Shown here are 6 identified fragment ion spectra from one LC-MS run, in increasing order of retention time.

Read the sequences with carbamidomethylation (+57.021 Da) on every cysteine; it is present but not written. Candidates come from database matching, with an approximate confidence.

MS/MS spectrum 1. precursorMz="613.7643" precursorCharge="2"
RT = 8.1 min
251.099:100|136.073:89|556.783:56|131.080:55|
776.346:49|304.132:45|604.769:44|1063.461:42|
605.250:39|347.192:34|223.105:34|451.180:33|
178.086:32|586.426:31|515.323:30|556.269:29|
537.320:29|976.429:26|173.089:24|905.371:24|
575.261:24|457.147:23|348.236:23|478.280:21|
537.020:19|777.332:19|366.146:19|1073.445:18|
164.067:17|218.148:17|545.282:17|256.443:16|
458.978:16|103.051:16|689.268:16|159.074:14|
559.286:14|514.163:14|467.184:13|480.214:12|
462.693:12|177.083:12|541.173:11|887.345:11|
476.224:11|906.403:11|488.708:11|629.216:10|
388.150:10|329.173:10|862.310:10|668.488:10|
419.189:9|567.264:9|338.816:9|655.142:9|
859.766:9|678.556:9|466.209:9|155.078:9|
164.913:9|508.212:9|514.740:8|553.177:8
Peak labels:
136.073	immonium Y
218.148	y_2
223.105	a_2
251.099	b_2
304.132	b_3-H2O
347.192	y_3
451.180	b_4
488.708	y_9^2+
508.212	b_5
605.250	precursor-NH3^2+
776.346	y_7
862.310	b_8-H2O
905.371	y_8
976.429	y_9
1063.461	y_10
Call: YSAEGENEEAK [99%]

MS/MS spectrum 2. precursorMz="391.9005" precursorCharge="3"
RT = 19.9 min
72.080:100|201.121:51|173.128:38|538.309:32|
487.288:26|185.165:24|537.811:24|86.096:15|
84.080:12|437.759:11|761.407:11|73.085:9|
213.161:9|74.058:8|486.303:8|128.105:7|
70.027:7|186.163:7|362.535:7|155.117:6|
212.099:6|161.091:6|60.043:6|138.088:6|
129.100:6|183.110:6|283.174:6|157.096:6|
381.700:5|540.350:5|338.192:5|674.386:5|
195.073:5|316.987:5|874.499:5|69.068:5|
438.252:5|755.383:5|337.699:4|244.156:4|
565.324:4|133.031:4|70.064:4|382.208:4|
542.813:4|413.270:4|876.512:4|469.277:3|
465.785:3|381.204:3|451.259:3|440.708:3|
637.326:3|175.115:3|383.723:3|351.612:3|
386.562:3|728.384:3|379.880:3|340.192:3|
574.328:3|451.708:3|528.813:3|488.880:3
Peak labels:
60.043	immonium S
70.064	immonium P
72.080	immonium V
73.085	immonium V 13C
84.080	immonium K-NH3
86.096	immonium L/I
129.100	y_1-H2O
173.128	a_2
183.110	b_2-H2O
185.165	int(VI-CO)
201.121	b_2
213.161	int(VI)
337.699	y_6^2+
381.204	y_7^2+
413.270	b_4
437.759	y_8^2+
469.277	y_4-NH3
486.303	y_4
487.288	y_9^2+
528.813	y_10-H2O^2+
537.811	y_10^2+
674.386	y_6
761.407	y_7
874.499	y_8
Call: VTVISTSPNKK [99%]

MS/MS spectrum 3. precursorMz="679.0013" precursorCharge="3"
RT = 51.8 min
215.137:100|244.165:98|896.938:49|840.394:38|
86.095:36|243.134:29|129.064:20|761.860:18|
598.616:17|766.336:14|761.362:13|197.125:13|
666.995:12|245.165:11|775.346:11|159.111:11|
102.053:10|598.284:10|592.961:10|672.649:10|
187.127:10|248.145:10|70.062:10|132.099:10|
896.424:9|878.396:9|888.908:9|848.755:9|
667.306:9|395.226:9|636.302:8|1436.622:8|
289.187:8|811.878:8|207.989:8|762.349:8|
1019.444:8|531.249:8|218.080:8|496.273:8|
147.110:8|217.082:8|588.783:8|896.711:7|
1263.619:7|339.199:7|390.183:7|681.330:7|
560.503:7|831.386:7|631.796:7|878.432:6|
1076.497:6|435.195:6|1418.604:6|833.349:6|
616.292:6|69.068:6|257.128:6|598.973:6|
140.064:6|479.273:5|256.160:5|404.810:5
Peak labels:
70.062	immonium P
86.095	immonium L/I
102.053	a_1
215.137	a_2
243.134	b_2
244.165	y_2
395.226	b_4-H2O
496.273	b_5-H2O
631.796	y_12^2+
681.330	y_13^2+
761.362	y_14^2+
761.860	y_14^2+ 13C
811.878	y_15^2+
831.386	y_16-H2O^2+
840.394	y_16^2+
896.424	b_17^2+
896.938	y_17^2+
1076.497	y_10
Call: EILGTCVSVGCTVDGKDPK [90%]

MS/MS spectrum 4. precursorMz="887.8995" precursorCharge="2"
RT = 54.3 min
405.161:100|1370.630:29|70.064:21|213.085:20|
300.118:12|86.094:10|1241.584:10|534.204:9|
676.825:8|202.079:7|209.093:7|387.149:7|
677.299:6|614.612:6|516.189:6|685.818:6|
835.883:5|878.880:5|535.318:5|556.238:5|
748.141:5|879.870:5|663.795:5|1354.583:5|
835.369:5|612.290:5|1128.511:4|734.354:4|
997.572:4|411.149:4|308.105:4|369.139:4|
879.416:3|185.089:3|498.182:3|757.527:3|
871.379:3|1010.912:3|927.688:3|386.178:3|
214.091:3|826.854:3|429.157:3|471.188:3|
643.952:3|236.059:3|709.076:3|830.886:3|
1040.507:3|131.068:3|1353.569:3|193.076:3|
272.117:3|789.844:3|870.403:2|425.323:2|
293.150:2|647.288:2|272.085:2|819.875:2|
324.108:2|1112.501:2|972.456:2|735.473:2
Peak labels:
70.064	immonium P
86.094	immonium L/I
202.079	b_2
213.085	int(PD)
300.118	int(PDS)
308.105	y_3
387.149	y_4-H2O
405.161	y_4
429.157	int(EPDS)
471.188	b_5-H2O
516.189	y_5-H2O
534.204	y_5
556.238	b_10-NH3^2+
612.290	b_11-H2O^2+
647.288	y_6
676.825	b_12-H2O^2+
677.299	b_12-NH3^2+
685.818	b_12^2+
734.354	b_13^2+
826.854	b_15-NH3^2+
830.886	y_15^2+
835.369	b_15^2+
871.379	y_8-H2O
878.880	precursor-H2O^2+
1128.511	b_10
1241.584	b_11
1370.630	b_12
Call: NSEGTFHLNQIEPDSS [90%]

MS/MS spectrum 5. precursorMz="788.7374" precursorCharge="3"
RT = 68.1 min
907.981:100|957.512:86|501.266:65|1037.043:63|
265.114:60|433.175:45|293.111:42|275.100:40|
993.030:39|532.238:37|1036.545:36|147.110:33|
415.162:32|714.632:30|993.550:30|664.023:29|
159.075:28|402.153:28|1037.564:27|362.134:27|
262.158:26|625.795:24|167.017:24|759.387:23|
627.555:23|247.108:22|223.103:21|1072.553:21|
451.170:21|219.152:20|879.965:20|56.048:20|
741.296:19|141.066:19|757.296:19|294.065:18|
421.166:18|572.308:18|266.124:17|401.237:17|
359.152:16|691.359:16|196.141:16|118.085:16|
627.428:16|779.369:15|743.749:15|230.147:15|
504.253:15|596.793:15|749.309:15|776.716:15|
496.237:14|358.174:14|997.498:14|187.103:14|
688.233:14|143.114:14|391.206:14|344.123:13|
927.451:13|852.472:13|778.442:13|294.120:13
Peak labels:
265.114	a_2
275.100	b_2-H2O
293.111	b_2
362.134	b_3-H2O
433.175	b_4-H2O
501.266	y_5
532.238	b_5-H2O
572.308	y_11^2+
778.442	y_15^2+
907.981	y_18^2+
957.512	y_19^2+
993.030	y_20^2+
1036.545	y_21^2+
1037.043	y_21^2+ 13C
1072.553	y_10
Call: EYSAVGSDVSLLASDQLKPGEAK [90%]

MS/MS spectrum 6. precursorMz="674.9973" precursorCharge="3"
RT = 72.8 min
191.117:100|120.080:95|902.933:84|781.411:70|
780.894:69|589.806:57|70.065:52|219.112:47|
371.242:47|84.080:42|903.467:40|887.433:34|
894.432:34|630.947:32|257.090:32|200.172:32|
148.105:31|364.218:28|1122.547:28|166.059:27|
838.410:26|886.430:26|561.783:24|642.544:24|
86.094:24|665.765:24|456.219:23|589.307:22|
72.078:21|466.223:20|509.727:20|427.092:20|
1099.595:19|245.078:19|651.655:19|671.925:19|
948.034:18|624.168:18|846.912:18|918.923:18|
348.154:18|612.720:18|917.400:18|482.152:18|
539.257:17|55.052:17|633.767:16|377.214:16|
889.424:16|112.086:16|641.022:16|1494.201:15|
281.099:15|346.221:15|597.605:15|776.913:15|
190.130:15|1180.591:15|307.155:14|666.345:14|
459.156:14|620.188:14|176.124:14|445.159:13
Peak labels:
70.065	immonium P
72.078	immonium V
86.094	immonium L/I
112.086	immonium R-NH3
120.080	immonium F
191.117	a_2
219.112	b_2
348.154	b_3
371.242	y_3
561.783	y_10^2+
666.345	y_12-NH3^2+
780.894	y_14^2+
838.410	y_15^2+
886.430	y_8
894.432	y_16-NH3^2+
902.933	y_16^2+
1122.547	y_10
Call: AFEDPDIIHVDDAVDPVR [90%]

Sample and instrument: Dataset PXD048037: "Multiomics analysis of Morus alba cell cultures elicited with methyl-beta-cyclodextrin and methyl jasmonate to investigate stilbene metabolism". The material is from Morus alba. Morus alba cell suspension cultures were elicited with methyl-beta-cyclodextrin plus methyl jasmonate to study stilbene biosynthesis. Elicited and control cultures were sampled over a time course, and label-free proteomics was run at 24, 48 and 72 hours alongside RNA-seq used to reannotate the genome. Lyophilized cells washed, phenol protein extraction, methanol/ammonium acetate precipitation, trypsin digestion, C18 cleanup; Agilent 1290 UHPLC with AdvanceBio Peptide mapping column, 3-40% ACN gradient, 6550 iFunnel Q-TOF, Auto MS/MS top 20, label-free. Experimental condition: material: suspension culture cells; extract: total protein, phenol extraction, tryptic digest. The protease here was trypsin. These are CID spectra acquired on 6550 iFunnel Q-TOF LC/MS.